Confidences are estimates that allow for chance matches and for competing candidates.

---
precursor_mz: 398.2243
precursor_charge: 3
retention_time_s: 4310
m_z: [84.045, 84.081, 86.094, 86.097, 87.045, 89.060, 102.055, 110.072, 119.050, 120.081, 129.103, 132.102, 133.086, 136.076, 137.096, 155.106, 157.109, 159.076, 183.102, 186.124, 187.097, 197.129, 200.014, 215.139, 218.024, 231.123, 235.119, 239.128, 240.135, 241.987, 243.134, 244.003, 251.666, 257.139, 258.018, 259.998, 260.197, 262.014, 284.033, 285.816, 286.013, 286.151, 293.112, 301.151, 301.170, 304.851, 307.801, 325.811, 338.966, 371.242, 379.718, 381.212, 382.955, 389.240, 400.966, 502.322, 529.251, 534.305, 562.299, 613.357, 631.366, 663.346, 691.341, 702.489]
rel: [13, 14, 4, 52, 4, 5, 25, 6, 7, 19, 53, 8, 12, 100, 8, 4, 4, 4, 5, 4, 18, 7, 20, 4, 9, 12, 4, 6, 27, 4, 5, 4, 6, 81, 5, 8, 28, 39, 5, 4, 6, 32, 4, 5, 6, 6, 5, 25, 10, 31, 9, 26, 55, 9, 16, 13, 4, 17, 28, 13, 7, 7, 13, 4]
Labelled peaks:
- 132.102: y1
- 260.197: y2
- 389.240: y3
- 502.322: y4
- 251.666: y4++
- 631.366: y5
- 286.151: b2
- 562.299: b4
- 691.341: b5
- 613.357: y5-H2O
- 371.242: a3
- 534.305: a4
- 663.346: a5
- 84.045: E-H2O immonium
- 84.081: K-NH3 immonium
- 86.097: L/I immonium
- 102.055: E immonium
- 136.076: Y immonium
Match: REIYELEKL [98%]
Intensity explained: 42%; Cleavages seen: 6 of 8; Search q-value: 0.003; Protein: Mitochondrial assembly of ribosomal large subunit protein 1 (MALSU1, Q96EH3); Position in protein: 185-193; Species: Homo sapiens; Neutral mass: 1191.651 Da; Order taken from the database: R1-E2, I3-Y4

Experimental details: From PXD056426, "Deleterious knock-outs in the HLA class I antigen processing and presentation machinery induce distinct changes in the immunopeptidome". The sample was prepared from Homo sapiens. Digestion protocol: none (no protease). Instrument used: Q Exactive HF. Fragmentation used: HCD.